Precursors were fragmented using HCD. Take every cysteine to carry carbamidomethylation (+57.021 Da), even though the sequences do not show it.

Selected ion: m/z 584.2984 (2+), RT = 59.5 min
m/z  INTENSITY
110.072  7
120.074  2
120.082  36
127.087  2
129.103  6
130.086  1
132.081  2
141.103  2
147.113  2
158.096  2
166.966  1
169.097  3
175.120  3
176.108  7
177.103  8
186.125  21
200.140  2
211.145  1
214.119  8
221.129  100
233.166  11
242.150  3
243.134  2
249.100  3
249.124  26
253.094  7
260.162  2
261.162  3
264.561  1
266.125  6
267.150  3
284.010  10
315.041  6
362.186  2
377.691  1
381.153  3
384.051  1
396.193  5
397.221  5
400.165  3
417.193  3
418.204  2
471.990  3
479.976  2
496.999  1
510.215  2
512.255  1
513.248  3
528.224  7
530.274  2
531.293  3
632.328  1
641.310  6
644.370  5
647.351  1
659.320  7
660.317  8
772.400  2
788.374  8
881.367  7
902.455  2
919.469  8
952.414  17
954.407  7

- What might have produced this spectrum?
  TFFLFDHQL (0.99)

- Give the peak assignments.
  110.072 → imm H
120.082 → imm F
221.129 → a2
233.166 → int FL-CO
242.150 → y2-H2O
243.134 → y2-NH3
249.124 → b2
253.094 → int DH
260.162 → y2
261.162 → int FL
266.125 → int HQ
381.153 → int DHQ
396.193 → b3
397.221 → y3
400.165 → int FDH
513.248 → int LFDH
528.224 → int FDHQ
641.310 → y5-H2O
659.320 → y5
772.400 → y6
919.469 → y7

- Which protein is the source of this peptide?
  Spermatogenesis-associated protein 13 (SPATA13, Q96N96), residues 475 to 483.

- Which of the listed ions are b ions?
  b2 and b3.

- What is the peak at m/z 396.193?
  The peak at m/z 396.193 comes from b3, that is, the first 3 residues (TFF), charge 1+.